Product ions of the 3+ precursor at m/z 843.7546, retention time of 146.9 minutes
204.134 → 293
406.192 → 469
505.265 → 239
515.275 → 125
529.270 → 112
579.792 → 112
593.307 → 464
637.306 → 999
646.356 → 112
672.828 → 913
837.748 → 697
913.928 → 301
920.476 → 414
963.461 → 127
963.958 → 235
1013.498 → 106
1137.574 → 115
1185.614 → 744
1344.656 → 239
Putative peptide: RPGLFYWHTDAPQEQVVVSDGK, probable
Monoisotopic mass: 2528.2448 Da; Precursor error: -1.1 ppm; Explained intensity: 93%; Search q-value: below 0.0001; Protein: Outer-membrane lipoprotein carrier protein (lolA, Q88FS9); Protein positions: 66-87; Species: Pseudomonas putida; Observed mass: 2528.242 Da
Annotated peaks: 637.306: b(10)^2, 672.828: b(11)^2, 1185.614: y(11), 837.748: precursor-H2O^3, 406.192: y(4), 593.307: y(11)^2, 920.476: b(7), 913.928: b(15)^2, 204.134: y(2), 505.265: y(5), 1344.656: b(11), 963.958: b(16)^2+i, 963.461: b(16)^2, 529.270: b(8)^2, 579.792: b(9)^2

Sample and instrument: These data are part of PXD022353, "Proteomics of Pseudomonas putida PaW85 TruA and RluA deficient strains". Material from Pseudomonas putida KT2440 was analysed. Experimental condition: strain: PaW85 (KT2440 isogenic); material: whole cells; genotype: truA deletion; medium: M9 glucose + casamino acids; time: mid-log phase. enzyme=trypsin. The mass spectrometer used for acquisition was LTQ Orbitrap XL.